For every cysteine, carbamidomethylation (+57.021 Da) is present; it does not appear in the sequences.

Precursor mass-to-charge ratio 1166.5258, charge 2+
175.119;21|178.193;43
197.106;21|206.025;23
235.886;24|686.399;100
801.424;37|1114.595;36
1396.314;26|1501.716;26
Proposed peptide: GEDAEESLEEEEALDPLGIMR - strong, 90%
Molecular formula: C96H154N24O41S | Matched intensity: 61% | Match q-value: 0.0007 | Taxon: Homo sapiens | Measured neutral mass: 2331.037 Da | Residues whose order the peaks leave open: G1-L8, E12-L14, P16-M20
Peak identities:
- y1, 175.119
- y6, 686.399
- y7, 801.424
- y10, 1114.595
- y13, 1501.716

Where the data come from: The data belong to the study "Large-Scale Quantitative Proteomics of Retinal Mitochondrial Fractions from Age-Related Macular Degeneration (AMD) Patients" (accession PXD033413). This sample is of Homo sapiens origin. Digestion protease: trypsin. Instrument of acquisition: Orbitrap Fusion Lumos.